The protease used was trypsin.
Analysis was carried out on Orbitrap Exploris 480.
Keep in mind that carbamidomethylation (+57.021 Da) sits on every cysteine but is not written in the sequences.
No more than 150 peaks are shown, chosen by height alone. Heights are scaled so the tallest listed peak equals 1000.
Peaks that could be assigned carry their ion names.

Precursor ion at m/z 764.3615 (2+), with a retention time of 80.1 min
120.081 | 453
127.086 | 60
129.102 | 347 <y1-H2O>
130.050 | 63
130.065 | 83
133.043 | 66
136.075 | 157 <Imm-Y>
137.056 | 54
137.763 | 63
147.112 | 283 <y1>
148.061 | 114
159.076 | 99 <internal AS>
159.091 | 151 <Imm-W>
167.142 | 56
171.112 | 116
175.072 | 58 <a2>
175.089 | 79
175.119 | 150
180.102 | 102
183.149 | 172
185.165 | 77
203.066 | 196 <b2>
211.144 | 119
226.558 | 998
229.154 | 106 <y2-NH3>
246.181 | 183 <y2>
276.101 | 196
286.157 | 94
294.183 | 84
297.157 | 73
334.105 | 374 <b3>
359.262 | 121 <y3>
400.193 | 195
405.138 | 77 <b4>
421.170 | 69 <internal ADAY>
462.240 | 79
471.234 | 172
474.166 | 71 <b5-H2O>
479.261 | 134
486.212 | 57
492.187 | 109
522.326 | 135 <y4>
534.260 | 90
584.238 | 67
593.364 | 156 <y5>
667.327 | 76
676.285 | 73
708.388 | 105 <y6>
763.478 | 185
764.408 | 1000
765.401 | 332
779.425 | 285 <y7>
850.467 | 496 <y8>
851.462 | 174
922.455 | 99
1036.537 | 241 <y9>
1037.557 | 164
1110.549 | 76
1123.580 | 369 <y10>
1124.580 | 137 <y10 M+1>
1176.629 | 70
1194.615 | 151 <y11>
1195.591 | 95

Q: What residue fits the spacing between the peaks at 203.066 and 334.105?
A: Between the peaks lies a gap of 131.039, matching methionine (M), for which the residue mass is 131.040.

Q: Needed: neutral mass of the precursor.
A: First m/z − 1.00728, then × 2: 1526.708 Da.

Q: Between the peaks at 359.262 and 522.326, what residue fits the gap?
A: That is a gap of 163.064, so it matches tyrosine (Y) (residue mass 163.063).

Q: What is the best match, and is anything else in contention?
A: SDMASWAADAYIVK
Match confidence: almost certain, 99%

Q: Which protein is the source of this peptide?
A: Response regulator (CBS1_06460, A0ABX5QSB7), residues 89 to 102.